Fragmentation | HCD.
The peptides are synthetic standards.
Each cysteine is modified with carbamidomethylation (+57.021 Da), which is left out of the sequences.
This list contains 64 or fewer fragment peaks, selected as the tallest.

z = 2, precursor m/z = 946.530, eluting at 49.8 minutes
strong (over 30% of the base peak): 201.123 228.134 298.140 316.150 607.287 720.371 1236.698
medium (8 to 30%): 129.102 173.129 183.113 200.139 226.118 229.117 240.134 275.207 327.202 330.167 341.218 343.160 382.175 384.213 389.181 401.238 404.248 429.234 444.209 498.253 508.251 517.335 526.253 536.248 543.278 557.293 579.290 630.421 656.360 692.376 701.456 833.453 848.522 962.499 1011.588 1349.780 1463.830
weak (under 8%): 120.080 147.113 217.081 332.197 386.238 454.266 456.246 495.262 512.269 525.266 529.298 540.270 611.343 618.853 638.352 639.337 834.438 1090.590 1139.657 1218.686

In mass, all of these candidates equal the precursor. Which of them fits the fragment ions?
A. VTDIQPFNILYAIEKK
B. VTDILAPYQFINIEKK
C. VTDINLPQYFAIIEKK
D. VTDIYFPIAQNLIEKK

C, VTDINLPQYFAIIEKK.

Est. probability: 99%
Peaks accounted for: 147.11 = y1; 275.21 = y2; 404.25 = y3; 517.34 = y4; 630.42 = y5; 701.46 = y6; 848.52 = y7; 1011.59 = y8; 1236.70 = y10; 618.85 = y10^2; 1349.78 = y11; 1463.83 = y12; 201.12 = b2; 316.15 = b3; 429.23 = b4; 543.28 = b5; 656.36 = b6; 129.10 = y1-H2O; 386.24 = y3-H2O; 1218.69 = y10-H2O; 183.11 = b2-H2O; 298.14 = b3-H2O; 525.27 = b5-H2O; 526.25 = b5-NH3; 638.35 = b6-H2O; 639.34 = b6-NH3; 173.13 = a2; 401.24 = a4; 200.14 = internal IN-CO; 217.08 = internal TD; 226.12 = internal PQ; 228.13 = internal IN; 229.12 = internal DI; 330.17 = internal TDI; 332.20 = internal FAI; 341.22 = internal INL; 343.16 = internal DIN; 382.18 = internal YFA; 389.18 = internal PQY; 444.21 = internal TDIN; 456.25 = internal DINL; 495.26 = internal YFAI; 536.25 = internal PQYF; 607.29 = internal PQYFA; 720.37 = internal PQYFAI; 120.08 = imm F